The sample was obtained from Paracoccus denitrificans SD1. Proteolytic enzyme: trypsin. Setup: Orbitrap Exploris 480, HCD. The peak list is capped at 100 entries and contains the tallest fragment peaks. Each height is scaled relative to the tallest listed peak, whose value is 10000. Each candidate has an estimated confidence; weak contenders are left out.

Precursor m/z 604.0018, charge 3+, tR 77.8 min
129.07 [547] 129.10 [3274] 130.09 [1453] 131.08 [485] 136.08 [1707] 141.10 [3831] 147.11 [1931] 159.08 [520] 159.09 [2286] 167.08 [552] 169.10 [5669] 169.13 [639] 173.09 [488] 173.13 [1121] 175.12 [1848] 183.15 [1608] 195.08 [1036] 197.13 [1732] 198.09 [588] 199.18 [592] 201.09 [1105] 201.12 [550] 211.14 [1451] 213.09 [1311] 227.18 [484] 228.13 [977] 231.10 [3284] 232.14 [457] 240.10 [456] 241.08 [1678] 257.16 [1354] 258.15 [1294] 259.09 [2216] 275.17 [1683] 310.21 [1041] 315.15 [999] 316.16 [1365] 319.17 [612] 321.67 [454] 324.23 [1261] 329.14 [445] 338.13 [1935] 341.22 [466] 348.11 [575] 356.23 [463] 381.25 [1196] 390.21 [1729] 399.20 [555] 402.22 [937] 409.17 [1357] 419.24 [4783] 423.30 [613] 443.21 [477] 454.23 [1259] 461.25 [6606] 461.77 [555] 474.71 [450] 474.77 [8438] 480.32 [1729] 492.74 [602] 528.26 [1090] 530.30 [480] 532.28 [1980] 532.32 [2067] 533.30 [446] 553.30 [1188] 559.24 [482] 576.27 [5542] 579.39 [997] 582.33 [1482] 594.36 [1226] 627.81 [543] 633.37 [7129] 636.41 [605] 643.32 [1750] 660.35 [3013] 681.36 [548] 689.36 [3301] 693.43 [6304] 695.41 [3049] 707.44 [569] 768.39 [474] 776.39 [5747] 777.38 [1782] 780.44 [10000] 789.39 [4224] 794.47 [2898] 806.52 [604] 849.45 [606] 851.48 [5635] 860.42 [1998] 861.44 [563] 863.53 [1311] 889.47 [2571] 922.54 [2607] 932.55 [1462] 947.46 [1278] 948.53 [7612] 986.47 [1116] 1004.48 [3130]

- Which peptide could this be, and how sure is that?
  1. VPLIGVGGIGSAEQAWQK	very high

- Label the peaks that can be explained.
  - 129.10: y1-H2O
- 130.09: y1-NH3
- 147.11: y1
- 159.09: Imm-W
- 169.13: a2
- 197.13: b2
- 228.13: internal GGI
- 257.16: y2-H2O
- 258.15: y2-NH3
- 275.17: y2
- 310.21: b3
- 324.23: internal PLI
- 329.14: internal AEQ
- 381.25: internal PLIG
- 423.30: b4
- 461.25: y3
- 480.32: b5
- 579.39: b6
- 636.41: b7
- 643.32: y5-NH3
- 660.35: y5
- 693.43: b8
- 789.39: y6
- 806.52: b9
- 860.42: y7
- 863.53: b10
- 932.55: b11-H2O
- 947.46: y8
- 986.47: y9-H2O
- 1004.48: y9
Looks chimeric with: KLPDGALVQLSLDAASGR (3+, m/z 604.34): y1 175.12, y2 232.14, y3 319.17, y4 390.21, y6 576.27, b6 582.33, y7 689.36, b7 695.41, y8 776.39, b8 794.47, y9 889.47, b9 922.54